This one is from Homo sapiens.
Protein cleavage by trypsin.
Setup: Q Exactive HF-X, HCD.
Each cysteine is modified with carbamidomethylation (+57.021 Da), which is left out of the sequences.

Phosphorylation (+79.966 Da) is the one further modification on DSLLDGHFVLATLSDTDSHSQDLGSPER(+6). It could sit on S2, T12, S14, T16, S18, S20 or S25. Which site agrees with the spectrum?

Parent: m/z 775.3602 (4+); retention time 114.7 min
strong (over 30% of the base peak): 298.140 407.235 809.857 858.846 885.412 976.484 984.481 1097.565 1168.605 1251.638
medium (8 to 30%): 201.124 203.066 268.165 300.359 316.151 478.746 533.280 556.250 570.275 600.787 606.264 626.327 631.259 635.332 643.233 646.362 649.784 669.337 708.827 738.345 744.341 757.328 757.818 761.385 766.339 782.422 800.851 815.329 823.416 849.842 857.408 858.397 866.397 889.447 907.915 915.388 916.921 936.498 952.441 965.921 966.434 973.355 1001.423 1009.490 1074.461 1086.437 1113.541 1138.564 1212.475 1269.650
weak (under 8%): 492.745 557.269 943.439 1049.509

Localization to S25 is in line with y5 at 631.259 and y6 at 744.341; localization to S20 is not. Looking at y5 at 631.259, y6 at 744.341 and y9 at 1074.461, the match is with S25, not with S18. Compatible with y11 2+ at 649.784, y6 at 744.341 and y9 at 1074.461: S25. Not compatible: T16. Result: site S25, DSLLDGHFVLATLSDTDSHSQDLGS(ph)PER(+6).

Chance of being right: 99%
Marked peaks: 809.857 y15-H3PO4 2+ | 984.481 b9 | 858.846 y15 2+ | 407.235 y3 | 1251.638 b12-H2O | 1097.565 b10 | 885.412 b8 | 1168.605 b11 | 298.140 b3-H2O | 976.484 y9-H3PO4 | 766.339 y14-H3PO4 2+ | 866.397 y16-H3PO4 2+ | 757.818 y13 2+ | 916.921 y17-H3PO4 2+ | 646.362 y6-H3PO4 | 708.827 y13-H3PO4 2+ | 1074.461 y9 | 316.151 b3 | 815.329 y14 2+ | 915.388 y16 2+ | 533.280 y5-H3PO4 | 1269.650 b12 | 203.066 b2 | 738.345 b7 | 849.842 y15-H2O 2+ | 649.784 y11 2+ | 600.787 y11-H3PO4 2+ | 761.385 y7-H3PO4 | 952.441 y18-H3PO4 2+ | 744.341 y6 | 631.259 y5 | 965.921 y17 2+ | 626.327 b12-H2O 2+ | 1001.423 y18 2+ | 606.264 y10 2+ | 1113.541 y10-H3PO4 | 889.447 y8-H3PO4 | 201.124 int. SL | 635.332 b12 2+ | 557.269 y10-H3PO4 2+ | 492.745 b9 2+